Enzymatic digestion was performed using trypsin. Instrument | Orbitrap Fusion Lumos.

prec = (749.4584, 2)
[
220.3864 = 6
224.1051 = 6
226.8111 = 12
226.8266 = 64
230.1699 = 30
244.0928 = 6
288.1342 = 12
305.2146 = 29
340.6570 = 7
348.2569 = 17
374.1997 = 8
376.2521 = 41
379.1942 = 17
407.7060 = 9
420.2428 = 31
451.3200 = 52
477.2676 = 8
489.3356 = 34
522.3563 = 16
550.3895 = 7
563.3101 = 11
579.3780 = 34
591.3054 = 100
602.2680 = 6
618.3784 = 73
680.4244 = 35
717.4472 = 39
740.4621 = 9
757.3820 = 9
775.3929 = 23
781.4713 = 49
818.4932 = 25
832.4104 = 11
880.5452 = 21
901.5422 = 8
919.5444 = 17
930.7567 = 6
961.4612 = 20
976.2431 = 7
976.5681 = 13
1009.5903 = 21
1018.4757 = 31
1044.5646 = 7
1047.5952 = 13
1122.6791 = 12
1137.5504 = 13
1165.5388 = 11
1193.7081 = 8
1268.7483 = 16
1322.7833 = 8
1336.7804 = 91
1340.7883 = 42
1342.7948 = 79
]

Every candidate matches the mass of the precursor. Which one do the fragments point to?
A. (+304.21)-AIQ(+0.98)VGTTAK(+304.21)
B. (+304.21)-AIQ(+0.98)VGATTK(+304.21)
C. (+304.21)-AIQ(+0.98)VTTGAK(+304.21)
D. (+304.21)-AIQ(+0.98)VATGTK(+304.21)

Answer: C
Matched b and y ion counts: 12 for A, 10 for B, 16 for C and 10 for D.

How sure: confident
Annotated peaks: {"y1": 451.3200, "y2": 522.3563, "y3": 579.3780, "y4": 680.4244, "y5": 781.4713, "y6": 880.5452, "y7": 1009.5903, "y8": 1122.6791, "b1": 376.2521, "b2": 489.3356, "b3": 618.3784, "b4": 717.4472, "b5": 818.4932, "b6": 919.5444, "b7": 976.5681, "b8": 1047.5952, "b6-H2O": 901.5422, "a1": 348.2569, "prec-H2O++": 740.4621, "cleaved tag": 305.2146}